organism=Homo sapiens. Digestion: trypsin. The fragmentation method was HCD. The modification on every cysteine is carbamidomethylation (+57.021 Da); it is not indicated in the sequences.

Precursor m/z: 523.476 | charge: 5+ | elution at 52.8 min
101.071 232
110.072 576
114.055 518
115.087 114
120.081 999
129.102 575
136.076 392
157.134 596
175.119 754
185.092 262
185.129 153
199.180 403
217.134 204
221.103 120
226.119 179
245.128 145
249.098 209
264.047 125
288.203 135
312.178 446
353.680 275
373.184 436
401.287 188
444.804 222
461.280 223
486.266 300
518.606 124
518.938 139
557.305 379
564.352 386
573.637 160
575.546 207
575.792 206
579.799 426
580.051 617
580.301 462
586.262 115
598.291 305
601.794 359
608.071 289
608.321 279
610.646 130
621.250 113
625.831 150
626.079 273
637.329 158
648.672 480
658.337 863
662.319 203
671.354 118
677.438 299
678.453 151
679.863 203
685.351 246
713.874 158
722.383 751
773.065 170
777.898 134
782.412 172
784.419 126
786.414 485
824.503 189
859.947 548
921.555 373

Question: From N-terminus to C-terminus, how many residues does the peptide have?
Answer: Its length is 20 residues.

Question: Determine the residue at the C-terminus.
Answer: Arginine (R)

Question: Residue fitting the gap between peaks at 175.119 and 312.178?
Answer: The gap amounts to 137.059; the matching residue is histidine (H) at residue mass 137.059.

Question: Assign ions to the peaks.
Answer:
120.081	F immonium
658.337	y9++
175.119	y1
722.383	y10++
157.134	int. AL-CO
110.072	H immonium
859.947	y12++
114.055	b1
786.414	y11++
648.672	y14+++
580.301	y4-NH3
312.178	y2
373.184	int. TRD
136.076	Y immonium
601.794	y8++
486.266	int. LTRD
185.092	b2
101.071	Q immonium
226.119	int. PQ
573.637	y12+++
713.874	y10-NH3++
185.129	int. AL
777.898	y11-NH3++

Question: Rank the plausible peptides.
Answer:
  [+42.0106]-AALTRDPQFQKLQQWYREHR, 99%

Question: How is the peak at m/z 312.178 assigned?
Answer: The identity of the m/z 312.178 peak is y2: the last 2 residues (HR), charge 1+.

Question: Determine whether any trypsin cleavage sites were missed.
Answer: The peptide has 3, after R5, K11 and R17.